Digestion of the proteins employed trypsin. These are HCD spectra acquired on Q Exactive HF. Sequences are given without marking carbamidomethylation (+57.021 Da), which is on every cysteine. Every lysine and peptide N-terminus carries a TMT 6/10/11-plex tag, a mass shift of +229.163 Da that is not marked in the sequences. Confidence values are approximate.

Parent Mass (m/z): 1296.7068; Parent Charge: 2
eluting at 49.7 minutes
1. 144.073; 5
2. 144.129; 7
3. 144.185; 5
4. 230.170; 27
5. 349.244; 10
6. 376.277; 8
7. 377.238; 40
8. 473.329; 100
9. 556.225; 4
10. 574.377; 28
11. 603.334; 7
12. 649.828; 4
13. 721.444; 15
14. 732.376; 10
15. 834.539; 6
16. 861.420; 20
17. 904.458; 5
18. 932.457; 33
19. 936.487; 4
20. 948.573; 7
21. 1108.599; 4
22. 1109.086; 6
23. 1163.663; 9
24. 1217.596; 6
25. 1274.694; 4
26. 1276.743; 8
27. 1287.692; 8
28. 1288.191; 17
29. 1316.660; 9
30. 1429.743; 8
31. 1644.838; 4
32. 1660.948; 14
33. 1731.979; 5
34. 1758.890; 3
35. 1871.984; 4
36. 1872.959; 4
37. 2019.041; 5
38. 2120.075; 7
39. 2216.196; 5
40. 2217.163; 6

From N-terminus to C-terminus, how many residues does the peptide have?
A total of 19 residues.

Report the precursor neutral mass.
2591.399 Da, i.e. (m/z − 1.00728) × 2.

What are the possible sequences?
FPEEEAPSTVLSQNLFTPK, probability 0.99

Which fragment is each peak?
tag ion = 230.170, a1 = 349.244, y1 = 376.277, b1 = 377.238, y2 = 473.329, int. PEEEA = 556.225, y3 = 574.377, b3 = 603.334, y4 = 721.444, b4 = 732.376, y5 = 834.539, b5 = 861.420, a6 = 904.458, b6 = 932.457, y6 = 948.573, y18^2 = 1108.599, y8 = 1163.663, b9 = 1217.596, y9 = 1276.743, p-H2O^2 = 1287.692, p-NH3^2 = 1288.191, b10 = 1316.660, b11 = 1429.743, b13 = 1644.838, y13 = 1660.948, y14 = 1731.979, b14 = 1758.890, b16 = 2019.041, b17 = 2120.075

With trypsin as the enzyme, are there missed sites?
Missed sites: 0.

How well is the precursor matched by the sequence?
Calc. m/z 1296.7017, error +3.9 ppm.

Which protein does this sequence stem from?
Dolichyl-diphosphooligosaccharide--protein glycosyltransferase subunit 2 (Rpn2, P25235), residues 505 to 523.

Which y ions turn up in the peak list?
y1, y2, y3, y4, y5, y6, y8, y9, y13, y14 and y18.